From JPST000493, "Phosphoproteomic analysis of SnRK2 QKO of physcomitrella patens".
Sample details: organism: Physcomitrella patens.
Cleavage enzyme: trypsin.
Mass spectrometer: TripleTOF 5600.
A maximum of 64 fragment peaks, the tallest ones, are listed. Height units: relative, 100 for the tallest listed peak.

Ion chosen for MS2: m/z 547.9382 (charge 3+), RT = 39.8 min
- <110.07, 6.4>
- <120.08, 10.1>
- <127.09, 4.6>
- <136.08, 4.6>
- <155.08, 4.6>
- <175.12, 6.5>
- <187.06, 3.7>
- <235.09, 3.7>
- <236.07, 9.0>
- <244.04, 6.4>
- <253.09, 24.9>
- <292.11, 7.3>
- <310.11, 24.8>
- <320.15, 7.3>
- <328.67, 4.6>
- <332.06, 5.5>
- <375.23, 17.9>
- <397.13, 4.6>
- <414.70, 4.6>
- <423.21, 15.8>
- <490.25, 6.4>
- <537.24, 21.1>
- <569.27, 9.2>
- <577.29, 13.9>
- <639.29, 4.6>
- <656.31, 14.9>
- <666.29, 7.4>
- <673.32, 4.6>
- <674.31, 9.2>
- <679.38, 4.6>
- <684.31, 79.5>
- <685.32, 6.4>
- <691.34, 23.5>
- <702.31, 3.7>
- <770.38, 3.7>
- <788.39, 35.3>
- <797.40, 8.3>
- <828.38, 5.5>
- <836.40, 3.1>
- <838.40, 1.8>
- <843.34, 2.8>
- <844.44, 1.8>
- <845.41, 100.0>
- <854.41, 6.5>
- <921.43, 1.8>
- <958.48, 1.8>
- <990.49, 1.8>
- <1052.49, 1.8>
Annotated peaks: y1 +R at 175.12, y3 +SI at 375.23, y4 +D at 490.25, y5 +S at 577.29, y6 +N at 691.34, y7 +P at 788.39, y8 +G at 845.41, y8++ at 423.21, y9 +I at 958.48, b2 +DH at 253.09, b3 +G at 310.11, b5 +LN at 537.24, b6 +F at 684.31, b7 +I at 797.40, b8 +G at 854.41, y6-H2O at 673.32, y6-NH3 at 674.31, y7-H2O at 770.38, y8-NH3 at 828.38, y8-NH3++ at 414.70, b2-H2O at 235.09, b3-H2O at 292.11, b6-H2O at 666.29, b8-H2O at 836.40, a6 at 656.31, immonium H at 110.07, immonium F at 120.08
Likeliest peptide: DHGLNFIGPNSDSIR
Certainty: high
PTMs: none
Theoretical neutral mass: 1640.7907 Da
Precursor error: +1.3 ppm
Intensity explained: 83%